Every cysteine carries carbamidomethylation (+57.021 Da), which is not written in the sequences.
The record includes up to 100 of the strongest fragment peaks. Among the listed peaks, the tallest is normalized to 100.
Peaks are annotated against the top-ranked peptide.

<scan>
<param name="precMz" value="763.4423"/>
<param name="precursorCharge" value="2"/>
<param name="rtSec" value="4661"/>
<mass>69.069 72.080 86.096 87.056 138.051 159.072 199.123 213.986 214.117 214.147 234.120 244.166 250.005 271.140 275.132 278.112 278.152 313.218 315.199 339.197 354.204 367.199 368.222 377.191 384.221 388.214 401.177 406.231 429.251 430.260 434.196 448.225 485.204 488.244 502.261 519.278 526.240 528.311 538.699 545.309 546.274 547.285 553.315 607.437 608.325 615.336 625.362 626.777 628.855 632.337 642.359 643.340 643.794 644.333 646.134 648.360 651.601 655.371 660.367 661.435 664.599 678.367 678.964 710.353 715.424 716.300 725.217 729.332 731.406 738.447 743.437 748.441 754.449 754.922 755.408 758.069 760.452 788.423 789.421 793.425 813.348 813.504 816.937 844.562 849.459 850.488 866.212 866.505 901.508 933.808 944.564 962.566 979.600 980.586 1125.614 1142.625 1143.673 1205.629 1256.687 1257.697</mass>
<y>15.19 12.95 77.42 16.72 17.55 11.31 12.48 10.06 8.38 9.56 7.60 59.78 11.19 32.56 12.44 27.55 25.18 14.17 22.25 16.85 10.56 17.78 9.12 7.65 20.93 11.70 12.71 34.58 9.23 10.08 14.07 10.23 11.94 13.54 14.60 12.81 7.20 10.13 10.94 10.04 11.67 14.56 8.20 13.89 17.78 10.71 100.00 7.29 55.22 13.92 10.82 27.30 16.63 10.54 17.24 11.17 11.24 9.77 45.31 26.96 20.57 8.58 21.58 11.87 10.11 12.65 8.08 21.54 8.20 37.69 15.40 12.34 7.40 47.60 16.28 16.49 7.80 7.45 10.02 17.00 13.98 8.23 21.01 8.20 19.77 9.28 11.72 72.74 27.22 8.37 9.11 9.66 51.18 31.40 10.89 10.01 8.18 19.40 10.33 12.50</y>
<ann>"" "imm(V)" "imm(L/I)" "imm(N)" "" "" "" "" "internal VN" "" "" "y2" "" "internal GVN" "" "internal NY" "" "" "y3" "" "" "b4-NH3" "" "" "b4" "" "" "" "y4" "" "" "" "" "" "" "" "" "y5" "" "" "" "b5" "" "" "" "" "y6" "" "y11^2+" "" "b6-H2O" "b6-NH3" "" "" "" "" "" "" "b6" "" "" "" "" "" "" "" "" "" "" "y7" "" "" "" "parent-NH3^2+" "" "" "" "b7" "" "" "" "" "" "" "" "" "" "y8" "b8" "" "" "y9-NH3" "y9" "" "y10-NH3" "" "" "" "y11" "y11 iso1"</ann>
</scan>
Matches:
1. IGVNYLQLPVNAPK, almost certain
Formula: C71H116N18O19 | Explained intensity: 47% | Backbone bonds with an ion: 10 of 13 | Source protein: Catalase (A0A6G8IRL7) | Residues: 356-369 | Residues the ladder does not order: I1-V3, P13-K14

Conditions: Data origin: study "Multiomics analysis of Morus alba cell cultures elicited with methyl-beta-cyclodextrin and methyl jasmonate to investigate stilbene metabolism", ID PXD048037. The sample analysed here came from Morus alba. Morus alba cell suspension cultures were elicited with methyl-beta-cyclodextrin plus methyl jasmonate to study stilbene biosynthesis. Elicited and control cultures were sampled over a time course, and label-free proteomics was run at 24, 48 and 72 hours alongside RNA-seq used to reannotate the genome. Digestion: trypsin. The spectra come from 6550 iFunnel Q-TOF LC/MS, and fragmentation was by CID.